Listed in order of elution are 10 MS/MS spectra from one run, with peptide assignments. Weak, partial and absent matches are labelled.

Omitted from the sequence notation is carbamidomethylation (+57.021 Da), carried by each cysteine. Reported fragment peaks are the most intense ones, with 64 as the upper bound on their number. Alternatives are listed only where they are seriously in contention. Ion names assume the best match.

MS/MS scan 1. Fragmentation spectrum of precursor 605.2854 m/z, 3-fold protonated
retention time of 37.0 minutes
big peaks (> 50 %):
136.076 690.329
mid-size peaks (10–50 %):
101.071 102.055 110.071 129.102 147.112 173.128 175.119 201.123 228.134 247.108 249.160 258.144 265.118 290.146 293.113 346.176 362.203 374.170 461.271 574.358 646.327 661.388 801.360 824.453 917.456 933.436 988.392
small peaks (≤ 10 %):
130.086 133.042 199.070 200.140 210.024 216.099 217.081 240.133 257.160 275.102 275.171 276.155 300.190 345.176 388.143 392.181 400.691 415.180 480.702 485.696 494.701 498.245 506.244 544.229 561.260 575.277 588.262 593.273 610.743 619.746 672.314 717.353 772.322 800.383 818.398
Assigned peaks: y1 +K = 147.112 | y2 +Q = 275.171 | y3 +S = 362.203 | y4 +V = 461.271 | y5 +I = 574.358 | y6 +S = 661.388 | y7 +Y = 824.453 | b4 = 498.245 | b7 +GGC = 772.322 | b9 +SE = 988.392 | b9^2 = 494.701 | b11^2 +YS = 619.746 | y1-18 = 129.102 | y1-17 = 130.086 | y2-18 = 257.160 | y2-17 = 258.144 | y3-17 = 345.176 | b9-18^2 = 485.696 | b11-18^2 = 610.743 | int SIV = 300.190 | immonium Q = 101.071 | immonium E = 102.055 | immonium H = 110.071 | immonium C(cam) = 133.042 | immonium Y = 136.076
Possible sequences:
- KTMHGGCSEYSIVSQK via the M+2 peak - 99%

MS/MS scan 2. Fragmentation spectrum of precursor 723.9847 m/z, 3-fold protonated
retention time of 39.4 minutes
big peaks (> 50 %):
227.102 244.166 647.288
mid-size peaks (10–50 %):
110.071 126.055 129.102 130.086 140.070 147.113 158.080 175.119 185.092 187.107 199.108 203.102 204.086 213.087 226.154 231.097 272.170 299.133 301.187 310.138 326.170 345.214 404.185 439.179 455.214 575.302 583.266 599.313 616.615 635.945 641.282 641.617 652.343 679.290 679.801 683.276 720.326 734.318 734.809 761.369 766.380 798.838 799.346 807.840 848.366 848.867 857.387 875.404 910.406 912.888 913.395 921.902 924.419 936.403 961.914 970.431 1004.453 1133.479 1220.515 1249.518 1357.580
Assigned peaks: y1 +K = 147.113 | y2 +P = 244.166 | y3 +T = 345.214 | y5 +TE = 575.302 | y7 +GE = 761.369 | y8 +N = 875.404 | y9 +E = 1004.453 | y10 +E = 1133.479 | y11 +S = 1220.515 | y12 +H = 1357.580 | y12^2 = 679.290 | y14^2 +EQ = 807.840 | y15^2 +V = 857.387 | y16^2 +E = 921.902 | y17^2 +P = 970.431 | y17^3 = 647.288 | b2 +ET = 231.097 | b15^2 = 848.867 | y1-18 = 129.102 | y1-17 = 130.086 | y2-18 = 226.154 | y13-18^2 = 734.318 | y13-17^2 = 734.809 | y14-18^2 = 798.838 | y14-17^2 = 799.346 | y15-18^2 = 848.366 | y16-18^2 = 912.888 | y16-17^2 = 913.395 | y17-17^2 = 961.914 | b2-18 = 213.087 | b3-18 = 310.138 | b4-18 = 439.179 | a2 = 203.102 | int TP = 199.108 | int PE = 227.102 | int PEV = 326.170 | int PEVE = 455.214 | int PEVEQH = 720.326 | immonium H = 110.071
Possible sequences:
- ETPEVEQHSEENGETETPK - 99%

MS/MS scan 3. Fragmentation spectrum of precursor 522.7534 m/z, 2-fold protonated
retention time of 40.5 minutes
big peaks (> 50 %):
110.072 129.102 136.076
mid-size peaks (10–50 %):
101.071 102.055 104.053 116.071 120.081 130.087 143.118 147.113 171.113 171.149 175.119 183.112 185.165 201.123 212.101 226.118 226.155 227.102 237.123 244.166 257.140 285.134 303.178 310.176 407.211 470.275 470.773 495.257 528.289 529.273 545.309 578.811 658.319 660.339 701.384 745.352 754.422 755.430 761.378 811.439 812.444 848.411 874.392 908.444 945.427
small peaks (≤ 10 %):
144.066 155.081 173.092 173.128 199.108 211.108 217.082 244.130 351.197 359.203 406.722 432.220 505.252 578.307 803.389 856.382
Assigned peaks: y1 +K = 147.113 | y2 +Y = 310.176 | y4 +GQ = 495.257 | y5 +Y = 658.319 | y6 +S = 745.352 | y7 +E = 874.392 | y8 +A = 945.427 | b2 +VA = 171.113 | y1-18 = 129.102 | y1-17 = 130.087 | y7-18 = 856.382 | a2 = 143.118 | immonium Q = 101.071 | immonium E = 102.055 | immonium Y = 136.076
Possible sequences:
- VAESYGQYK - 99%

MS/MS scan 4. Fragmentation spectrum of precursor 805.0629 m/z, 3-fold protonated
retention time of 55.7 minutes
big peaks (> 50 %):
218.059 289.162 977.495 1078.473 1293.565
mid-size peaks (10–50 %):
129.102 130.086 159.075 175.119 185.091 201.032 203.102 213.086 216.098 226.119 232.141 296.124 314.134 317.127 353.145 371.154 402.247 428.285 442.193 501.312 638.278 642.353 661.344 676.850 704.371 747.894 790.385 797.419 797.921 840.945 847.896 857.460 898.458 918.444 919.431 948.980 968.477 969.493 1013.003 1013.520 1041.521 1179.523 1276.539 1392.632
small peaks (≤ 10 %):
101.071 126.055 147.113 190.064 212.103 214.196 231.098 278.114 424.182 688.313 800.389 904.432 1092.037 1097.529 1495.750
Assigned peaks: y1 +R = 175.119 | y2 +G = 232.141 | y3 +G = 289.162 | y4 +I = 402.247 | y5 +V = 501.312 | y6 +C = 661.344 | y7 +E = 790.385 | y8 +Q = 918.444 | y9 +C = 1078.473 | y10 +T = 1179.523 | int GCV = 317.127 | immonium Q = 101.071
Possible sequences:
- KVCTLARGCVSTCQECVIGGR via the M+2 peak - 90%

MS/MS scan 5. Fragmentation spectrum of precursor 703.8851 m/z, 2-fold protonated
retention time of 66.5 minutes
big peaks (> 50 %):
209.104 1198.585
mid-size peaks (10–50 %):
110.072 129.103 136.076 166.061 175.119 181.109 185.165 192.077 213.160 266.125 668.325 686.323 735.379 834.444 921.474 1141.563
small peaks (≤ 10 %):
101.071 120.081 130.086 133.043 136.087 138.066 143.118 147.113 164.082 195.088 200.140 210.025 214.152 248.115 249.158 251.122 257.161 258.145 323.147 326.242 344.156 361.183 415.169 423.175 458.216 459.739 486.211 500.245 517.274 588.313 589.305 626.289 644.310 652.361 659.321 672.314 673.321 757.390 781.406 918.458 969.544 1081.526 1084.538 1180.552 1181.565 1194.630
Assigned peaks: y1 +K = 147.113 | y5 = 652.361 | y6 +E = 781.406 | y7 +H = 918.458 | y7^2 = 459.739 | y8 +Y = 1081.526 | y9 +L = 1194.630 | b2 +VI = 213.160 | b3 +L = 326.242 | b8 = 969.544 | y1-18 = 129.103 | y1-17 = 130.086 | y2-18 = 257.161 | y2-17 = 258.145 | y9-17^2 = 589.305 | a2 = 185.165 | immonium Q = 101.071 | immonium H = 110.072 | immonium Y = 136.076
Possible sequences:
- VILYHETLYQK - 95%

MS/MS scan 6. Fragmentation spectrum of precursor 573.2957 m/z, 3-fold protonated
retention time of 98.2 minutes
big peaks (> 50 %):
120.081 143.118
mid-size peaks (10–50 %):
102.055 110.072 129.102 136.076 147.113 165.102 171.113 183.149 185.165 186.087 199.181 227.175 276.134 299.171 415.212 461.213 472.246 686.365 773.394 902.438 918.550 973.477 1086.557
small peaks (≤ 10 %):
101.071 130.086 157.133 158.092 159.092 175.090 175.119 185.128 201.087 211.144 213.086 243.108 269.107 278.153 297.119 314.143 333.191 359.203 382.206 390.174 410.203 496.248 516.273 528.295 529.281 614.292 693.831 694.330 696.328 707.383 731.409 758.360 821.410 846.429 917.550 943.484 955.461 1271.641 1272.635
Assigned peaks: y1 +K = 147.113 | y2 +M = 278.153 | y3 +H = 415.212 | y4 +L = 528.295 | y6 +GT = 686.365 | y7 +S = 773.394 | y8 +E = 902.438 | y9 +A = 973.477 | y10 +I = 1086.557 | y12 +NA = 1271.641 | b2 +GL = 171.113 | y1-18 = 129.102 | y1-17 = 130.086 | y9-18 = 955.461 | b6-17 = 614.292 | a2 = 143.118 | int AI-28 = 157.133 | int NA-28 = 158.092 | int AI = 185.128 | int NA = 186.087 | int AE = 201.087 | int QN = 243.108 | int HM = 269.107 | int FQ = 276.134 | int NAI = 299.171 | int QNA = 314.143 | int FQN = 390.174 | int FQNA = 461.213 | immonium Q = 101.071 | immonium E = 102.055 | immonium H = 110.072 | immonium F = 120.081 | y12 M+1 = 1272.635
Possible sequences:
- GLFQNAIAESGTLHMK via the M+1 peak - 98%

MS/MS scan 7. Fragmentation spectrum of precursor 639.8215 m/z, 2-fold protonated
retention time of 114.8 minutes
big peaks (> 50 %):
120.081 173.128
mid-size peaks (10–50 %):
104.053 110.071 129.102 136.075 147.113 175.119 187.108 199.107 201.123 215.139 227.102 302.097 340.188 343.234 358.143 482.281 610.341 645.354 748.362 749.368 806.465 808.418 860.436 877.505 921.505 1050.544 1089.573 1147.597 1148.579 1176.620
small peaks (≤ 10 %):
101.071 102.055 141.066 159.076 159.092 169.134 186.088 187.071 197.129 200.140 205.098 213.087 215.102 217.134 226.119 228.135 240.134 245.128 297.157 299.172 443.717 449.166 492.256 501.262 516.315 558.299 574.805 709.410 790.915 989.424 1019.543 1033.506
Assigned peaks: y1 +R = 175.119 | y4 +LVE = 516.315 | y5 +E = 645.354 | y6 +Y = 808.418 | y7 +L = 921.505 | y8 +E = 1050.544 | y9 +P = 1147.597 | b3 +MPE = 358.143 | immonium E = 102.055 | immonium M = 104.053 | immonium Y = 136.075
Possible sequences:
- MPELYELVER - 99%

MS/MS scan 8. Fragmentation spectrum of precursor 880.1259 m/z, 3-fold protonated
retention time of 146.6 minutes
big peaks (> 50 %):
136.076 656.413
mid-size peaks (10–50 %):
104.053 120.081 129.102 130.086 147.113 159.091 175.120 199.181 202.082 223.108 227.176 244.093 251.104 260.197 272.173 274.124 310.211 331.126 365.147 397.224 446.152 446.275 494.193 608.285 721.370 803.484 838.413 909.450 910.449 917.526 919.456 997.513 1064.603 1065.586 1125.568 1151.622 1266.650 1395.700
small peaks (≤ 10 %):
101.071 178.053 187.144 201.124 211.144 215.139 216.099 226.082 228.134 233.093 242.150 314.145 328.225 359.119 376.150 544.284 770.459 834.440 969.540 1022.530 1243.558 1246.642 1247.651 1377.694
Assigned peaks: y1 +R = 175.120 | y5 = 608.285 | y6 +L = 721.370 | y7 +L = 834.440 | y8 +Y = 997.513 | y9 +Q = 1125.568 | b2 +II = 227.176 | b3 +T = 328.225 | y5-64 = 544.284 | y7-64 = 770.459 | b3-18 = 310.211 | a2 = 199.181 | immonium Q = 101.071 | immonium M = 104.053 | immonium Y = 136.076
Possible sequences:
- IITITGTEEQIQNAQYLLQM(ox)SAR via the M+1 peak - 85%

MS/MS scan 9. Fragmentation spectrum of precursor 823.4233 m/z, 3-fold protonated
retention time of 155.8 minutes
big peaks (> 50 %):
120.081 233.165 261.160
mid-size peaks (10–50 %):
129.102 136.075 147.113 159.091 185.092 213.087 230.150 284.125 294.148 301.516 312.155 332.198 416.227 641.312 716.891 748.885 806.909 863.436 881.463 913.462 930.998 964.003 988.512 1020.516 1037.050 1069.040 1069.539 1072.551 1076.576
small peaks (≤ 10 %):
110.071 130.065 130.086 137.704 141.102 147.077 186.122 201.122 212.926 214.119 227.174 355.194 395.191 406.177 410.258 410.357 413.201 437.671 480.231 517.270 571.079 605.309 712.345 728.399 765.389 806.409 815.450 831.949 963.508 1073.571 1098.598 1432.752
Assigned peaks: y1 +K = 147.113 | y2 +M(ox) = 294.148 | y3 +W = 480.231 | y12^2 = 748.885 | y13^2 +D = 806.409 | y15^2 +TL = 913.462 | y17^2 +DV = 1020.516 | y18^2 +P = 1069.040 | b2 +LF = 261.160 | b3 +A = 332.198 | b10 = 1069.539 | y1-18 = 129.102 | y1-17 = 130.086 | y2-64 = 230.150 | y3-64 = 416.227 | y12-64^2 = 716.891 | y15-64^2 = 881.463 | y17-64^2 = 988.512 | y18-64^2 = 1037.050 | a2 = 233.165 | int PD-28 = 185.092 | int VT = 201.122 | int PD = 213.087 | int APD = 284.125 | int PDV = 312.155 | int PDVT = 413.201 | int PDVTLD = 641.312 | immonium F = 120.081 | immonium W = 159.091 | y13^2 M+1 = 806.909
Possible sequences:
- LFAPDVTLDPAR(me)FPVFSTWM(ox)K - 75%

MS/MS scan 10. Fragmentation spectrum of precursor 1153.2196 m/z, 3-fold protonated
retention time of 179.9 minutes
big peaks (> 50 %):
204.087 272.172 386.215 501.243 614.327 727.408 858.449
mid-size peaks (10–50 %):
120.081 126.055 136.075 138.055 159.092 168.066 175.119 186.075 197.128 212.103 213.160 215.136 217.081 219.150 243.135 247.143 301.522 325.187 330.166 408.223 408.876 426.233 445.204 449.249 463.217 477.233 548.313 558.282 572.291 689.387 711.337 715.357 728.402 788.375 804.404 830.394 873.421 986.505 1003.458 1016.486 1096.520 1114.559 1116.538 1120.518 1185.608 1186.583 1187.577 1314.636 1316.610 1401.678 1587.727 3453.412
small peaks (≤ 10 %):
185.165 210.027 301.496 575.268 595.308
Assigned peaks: y1 +R = 175.119 | y2 +P = 272.172 | y3 +N = 386.215 | y4 +D = 501.243 | y5 +L = 614.327 | y6 +L = 727.408 | y7 +M = 858.449 | y8 +Q = 986.505 | y9 +Q = 1114.559 | y10 +A = 1185.608 | y11 +E = 1314.636 | y12 +S = 1401.678 | b2 +VF = 247.143 | b4 +SE = 463.217 | b6 +IL = 689.387 | b7 +D = 804.404 | b4-18 = 445.204 | a2 = 219.150 | int PN = 212.103 | int SE = 217.081 | int EI = 243.135 | int PNL = 325.187 | int SEI = 330.166 | int PNLT = 426.233 | int FSEI = 477.233 | immonium F = 120.081 | immonium Y = 136.075 | immonium W = 159.092
Possible sequences:
- VFSEILDSMPNLTYGTTWSEAQQMLLDNPR via the M+1 peak - 95%
- VFSEILDSMPN(deam)LTYGTTWSEAQQMLLDNPR - 5%
A deamidated peptide is hard to tell from a heavier isotope of the unmodified one.

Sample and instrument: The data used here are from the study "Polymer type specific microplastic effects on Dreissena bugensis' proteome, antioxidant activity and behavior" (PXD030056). The sample is from Dreissena rostriformis bugensis. Digestion enzyme: trypsin. The instrument used was Q Exactive HF-X.